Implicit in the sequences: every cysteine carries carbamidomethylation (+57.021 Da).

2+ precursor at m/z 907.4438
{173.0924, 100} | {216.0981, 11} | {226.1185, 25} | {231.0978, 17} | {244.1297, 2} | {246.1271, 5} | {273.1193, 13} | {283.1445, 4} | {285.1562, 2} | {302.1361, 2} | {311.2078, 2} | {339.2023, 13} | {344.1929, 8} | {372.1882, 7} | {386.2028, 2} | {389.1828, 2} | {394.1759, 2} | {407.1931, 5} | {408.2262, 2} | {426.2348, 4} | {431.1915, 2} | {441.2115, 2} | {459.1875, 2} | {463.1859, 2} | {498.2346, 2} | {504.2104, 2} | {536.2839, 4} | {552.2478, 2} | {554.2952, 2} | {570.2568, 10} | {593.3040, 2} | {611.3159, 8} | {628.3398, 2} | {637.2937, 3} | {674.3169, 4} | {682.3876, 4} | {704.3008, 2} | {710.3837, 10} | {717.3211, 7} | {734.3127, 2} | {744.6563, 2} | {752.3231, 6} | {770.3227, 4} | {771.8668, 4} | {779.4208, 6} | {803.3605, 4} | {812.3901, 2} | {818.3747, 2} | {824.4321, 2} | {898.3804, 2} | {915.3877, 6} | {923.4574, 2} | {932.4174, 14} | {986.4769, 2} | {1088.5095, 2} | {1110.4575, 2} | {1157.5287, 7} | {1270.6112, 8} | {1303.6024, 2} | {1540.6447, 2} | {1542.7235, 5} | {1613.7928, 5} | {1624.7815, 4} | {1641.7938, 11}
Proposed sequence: YDKYFTNPQISQGVPG [99%]
Modifications: none
Calculated monoisotopic mass: 1812.8683 Da
Precursor error: +2.6 ppm
Bond coverage: 9 of 15
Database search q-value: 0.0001
Order taken from the database: Y1-K3, P8-Q9, S11-G13, P15-G16
Interpreted peaks: 173.0924 [y2], 407.1931 [b3], 570.2568 [b4], 717.3211 [b5], 818.3747 [b6], 932.4174 [b7], 1157.5287 [b9], 1270.6112 [b10], 1542.7235 [b13], 771.8668 [b13^2], 1641.7938 [b14], 389.1828 [b3-H2O], 552.2478 [b4-H2O], 915.3877 [b7-NH3], 812.3901 [b14-H2O^2], 1613.7928 [a14], 216.0981 [int. TN], 226.1185 [int. PQ], 244.1297 [int. DK], 273.1193 [int. SQG], 285.1562 [int. QGV], 339.2023 [int. PQI], 372.1882 [int. SQGV], 386.2028 [int. ISQG], 426.2348 [int. PQIS], 441.2115 [int. TNPQ], 554.2952 [int. PQISQ], 611.3159 [int. PQISQG]

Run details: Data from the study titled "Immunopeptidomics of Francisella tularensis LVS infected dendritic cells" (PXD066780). The study identifies MHC class II peptides from Francisella tularensis presented by mouse bone marrow-derived dendritic cells infected with the LVS strain or its dsbA deletion mutant, with lipopolysaccharide-stimulated uninfected cells as controls. It also compares the proteomes of in vitro cultured LVS and LVS dsbA mutant bacteria by label-free quantitation. Sample preparation did not include digestion with a protease. These spectra were measured on Q Exactive.